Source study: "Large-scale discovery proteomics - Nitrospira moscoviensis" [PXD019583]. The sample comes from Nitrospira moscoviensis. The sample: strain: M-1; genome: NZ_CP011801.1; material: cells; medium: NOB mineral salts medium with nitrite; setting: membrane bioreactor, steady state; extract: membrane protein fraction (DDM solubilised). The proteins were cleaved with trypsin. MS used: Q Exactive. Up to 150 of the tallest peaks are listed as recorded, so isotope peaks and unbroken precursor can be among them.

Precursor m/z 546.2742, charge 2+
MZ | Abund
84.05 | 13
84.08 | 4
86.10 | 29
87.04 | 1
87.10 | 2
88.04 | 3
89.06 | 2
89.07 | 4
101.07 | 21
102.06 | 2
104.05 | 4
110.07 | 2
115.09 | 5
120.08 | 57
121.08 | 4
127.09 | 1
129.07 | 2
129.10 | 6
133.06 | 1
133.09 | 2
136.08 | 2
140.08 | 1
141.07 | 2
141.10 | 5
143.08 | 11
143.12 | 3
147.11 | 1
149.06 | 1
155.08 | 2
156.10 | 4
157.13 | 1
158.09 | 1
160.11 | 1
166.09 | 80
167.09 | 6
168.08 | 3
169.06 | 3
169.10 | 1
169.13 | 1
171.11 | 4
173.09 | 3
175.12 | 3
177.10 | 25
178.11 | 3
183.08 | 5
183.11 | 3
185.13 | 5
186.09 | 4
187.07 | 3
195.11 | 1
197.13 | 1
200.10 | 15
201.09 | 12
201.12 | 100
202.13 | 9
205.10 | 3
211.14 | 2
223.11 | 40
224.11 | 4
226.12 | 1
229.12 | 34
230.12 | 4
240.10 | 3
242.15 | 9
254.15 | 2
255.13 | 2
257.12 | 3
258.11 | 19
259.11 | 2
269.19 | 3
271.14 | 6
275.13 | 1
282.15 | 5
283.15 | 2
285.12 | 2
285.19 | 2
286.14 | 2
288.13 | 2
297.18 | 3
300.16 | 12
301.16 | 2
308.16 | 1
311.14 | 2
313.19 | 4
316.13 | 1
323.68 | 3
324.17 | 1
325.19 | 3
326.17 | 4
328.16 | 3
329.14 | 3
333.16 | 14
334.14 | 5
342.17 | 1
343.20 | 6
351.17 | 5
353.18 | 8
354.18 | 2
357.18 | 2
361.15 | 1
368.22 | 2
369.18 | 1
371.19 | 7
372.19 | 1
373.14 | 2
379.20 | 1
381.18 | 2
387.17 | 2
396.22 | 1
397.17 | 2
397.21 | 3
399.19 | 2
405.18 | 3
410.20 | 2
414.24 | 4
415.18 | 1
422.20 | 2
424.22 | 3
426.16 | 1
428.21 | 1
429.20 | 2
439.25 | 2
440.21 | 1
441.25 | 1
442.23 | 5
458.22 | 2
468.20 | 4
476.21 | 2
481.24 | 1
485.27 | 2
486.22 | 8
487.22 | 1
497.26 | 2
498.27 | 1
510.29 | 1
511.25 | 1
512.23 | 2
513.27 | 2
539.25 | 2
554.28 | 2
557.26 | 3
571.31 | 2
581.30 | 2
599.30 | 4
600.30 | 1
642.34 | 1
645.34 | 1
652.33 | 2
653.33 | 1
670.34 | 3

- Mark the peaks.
  166.09 is y1 +F; 223.11 is y2 +G; 351.17 is y3 +Q; 422.20 is y4 +A; 229.12 is b2 +DI; 300.16 is b3 +A; 429.20 is b4 +E; 486.22 is b5 +G; 599.30 is b6 +L; 670.34 is b7 +A; 205.10 is y2-H2O; 333.16 is y3-H2O; 334.14 is y3-NH3; 405.18 is y4-NH3; 476.21 is y5-NH3; 282.15 is b3-H2O; 581.30 is b6-H2O; 652.33 is b7-H2O; 88.04 is a1; 201.12 is a2; 458.22 is a5; 571.31 is a6; 115.09 is internal-AA-CO; 143.08 is internal-AA; 143.12 is internal-GL-CO; 157.13 is internal-IA-CO; 158.09 is internal-QG-CO; 169.06 is internal-EG-H2O; 171.11 is internal-GL; 173.09 is internal-AE-CO; 183.08 is internal-AE-H2O; 185.13 is internal-IA; 186.09 is internal-QG; 187.07 is internal-EG; 200.10 is internal-AQ; 201.09 is internal-AE; 240.10 is internal-AEG-H2O; 242.15 is internal-GLA; 257.12 is internal-AQG; 258.11 is internal-AEG; 271.14 is internal-AAQ; 313.19 is internal-GLAA; 328.16 is internal-AAQG; 371.19 is internal-IAEG; 84.05 is immonium E-H2O; 86.10 is immonium L/I; 101.07 is immonium Q; 102.06 is immonium E; 120.08 is immonium F; 87.10 is immonium L/I isotope; 121.08 is immonium F isotope; 167.09 is y1 isotope; 202.13 is a2 isotope; 224.11 is y2 isotope; 230.12 is b2 isotope; 259.11 is internal-AEG isotope; 283.15 is b3-H2O isotope; 301.16 is b3 isotope; 372.19 is internal-IAEG isotope; 487.22 is b5 isotope; 600.30 is b6 isotope; 653.33 is b7-H2O isotope

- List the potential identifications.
  DIAEGLAAQGF
Probability: 0.99

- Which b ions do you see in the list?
  b2, b3, b4, b5, b6 and b7.